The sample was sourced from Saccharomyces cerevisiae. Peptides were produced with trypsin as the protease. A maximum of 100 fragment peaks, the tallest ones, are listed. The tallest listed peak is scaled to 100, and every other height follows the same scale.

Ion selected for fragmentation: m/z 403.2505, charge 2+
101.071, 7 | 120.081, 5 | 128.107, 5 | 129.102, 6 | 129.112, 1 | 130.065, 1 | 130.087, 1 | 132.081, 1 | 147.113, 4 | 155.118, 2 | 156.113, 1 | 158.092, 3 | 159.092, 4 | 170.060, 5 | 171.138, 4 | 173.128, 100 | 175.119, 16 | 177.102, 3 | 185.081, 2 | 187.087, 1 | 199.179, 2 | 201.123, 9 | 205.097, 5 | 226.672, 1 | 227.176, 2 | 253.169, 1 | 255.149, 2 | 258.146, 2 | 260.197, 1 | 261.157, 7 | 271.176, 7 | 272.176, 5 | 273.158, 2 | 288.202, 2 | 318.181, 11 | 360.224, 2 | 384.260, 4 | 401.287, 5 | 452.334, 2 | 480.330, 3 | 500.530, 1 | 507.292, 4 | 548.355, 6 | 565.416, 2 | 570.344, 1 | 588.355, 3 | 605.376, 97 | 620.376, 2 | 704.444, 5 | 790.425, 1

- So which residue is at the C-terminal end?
  That is arginine (R).

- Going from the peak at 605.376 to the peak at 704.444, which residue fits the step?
  Subtraction gives 99.068, which matches the residue mass of valine (V) (99.068).

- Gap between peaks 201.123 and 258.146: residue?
  The gap is 57.023, which matches glycine (G), residue mass 57.021.

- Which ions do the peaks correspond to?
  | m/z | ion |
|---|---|
| 120.081 | immonium F |
| 129.112 | immonium R |
| 158.092 | y1-NH3 |
| 173.128 | a2 |
| 175.119 | y1 |
| 177.102 | int. GF-CO |
| 199.179 | int. LL-CO |
| 201.123 | b2 |
| 205.097 | int. GF |
| 227.176 | int. LL |
| 258.146 | b3 |
| 271.176 | y2-NH3 |
| 288.202 | y2 |
| 318.181 | int. GFL |
| 384.260 | y3-NH3 |
| 401.287 | y3 |
| 548.355 | y4 |
| 588.355 | y5-NH3 |
| 605.376 | y5 |
| 704.444 | y6 |

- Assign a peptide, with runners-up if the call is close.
  TVGFLLR - 99%

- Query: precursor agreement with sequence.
  The m/z calculates to 403.2502, so the error is +0.8 ppm.

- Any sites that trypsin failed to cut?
  None present.

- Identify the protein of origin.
  Nucleoporin NUP157 (NUP157, P40064), residues 963 to 969.